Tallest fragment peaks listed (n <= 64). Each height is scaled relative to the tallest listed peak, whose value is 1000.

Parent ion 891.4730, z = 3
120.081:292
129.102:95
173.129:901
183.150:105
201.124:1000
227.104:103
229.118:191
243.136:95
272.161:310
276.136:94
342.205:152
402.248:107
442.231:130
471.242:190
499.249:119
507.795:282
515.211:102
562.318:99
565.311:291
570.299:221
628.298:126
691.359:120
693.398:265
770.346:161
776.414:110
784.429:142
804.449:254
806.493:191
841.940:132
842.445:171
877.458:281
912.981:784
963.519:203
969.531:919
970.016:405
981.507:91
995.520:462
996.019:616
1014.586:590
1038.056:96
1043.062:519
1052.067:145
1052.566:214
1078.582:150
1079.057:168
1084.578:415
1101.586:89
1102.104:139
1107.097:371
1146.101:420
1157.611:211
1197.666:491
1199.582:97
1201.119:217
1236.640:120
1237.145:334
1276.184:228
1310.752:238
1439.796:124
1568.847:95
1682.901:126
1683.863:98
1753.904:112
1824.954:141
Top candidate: SLASTGAFIAADQEIIDYLKYNLR (almost certain, 99%)
Mods: none; Bond coverage: 19 of 23; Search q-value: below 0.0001; Source protein: 8-amino-7-oxononanoate synthase (Celly_2722, F0RAH6); Species: Cellulophaga lytica; Measured neutral mass: 2671.397 Da; Order taken from the database: S1-L2, D17-Y18, N22-R24
Fragment annotation: 120.08 [immonium F], 173.13 [a2], 201.12 [b2], 229.12 [int(ID)], 243.14 [int(EI)], 272.16 [b3], 276.14 [int(GAF)], 342.21 [int(IID)], 402.25 [y3], 442.23 [b5-H2O], 499.25 [b6-H2O], 565.31 [y4], 570.30 [b7-H2O], 693.40 [y5], 784.43 [y12²⁺], 806.49 [y6], 841.94 [y13²⁺], 842.45 [y13²⁺ M+1], 877.46 [y14²⁺], 912.98 [y15²⁺], 969.53 [y16²⁺], 1043.06 [y17²⁺], 1078.58 [y18²⁺], 1084.58 [y8], 1107.10 [y19²⁺], 1157.61 [y20²⁺], 1197.67 [y9], 1201.12 [y21²⁺], 1236.64 [y22²⁺], 1237.15 [y22²⁺ M+1], 1310.75 [y10], 1439.80 [y11], 1682.90 [y13], 1753.90 [y14], 1824.95 [y15]

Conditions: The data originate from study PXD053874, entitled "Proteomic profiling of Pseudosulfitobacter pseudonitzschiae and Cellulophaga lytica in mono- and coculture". Organisms in this study: Cellulophaga lytica and Pseudosulfitobacter pseudonitzschiae. Cells harvested from RMAR agar plates, lysed in SDS/DTT buffer by sonication, digested using protein aggregation capture on microparticles; nano-LC (nLC1000) Orbitrap Exploris 480 data-dependent MS/MS, label-free quantification with MaxQuant. Digestion enzyme: trypsin. Data were collected with HCD fragmentation on Orbitrap Exploris 480.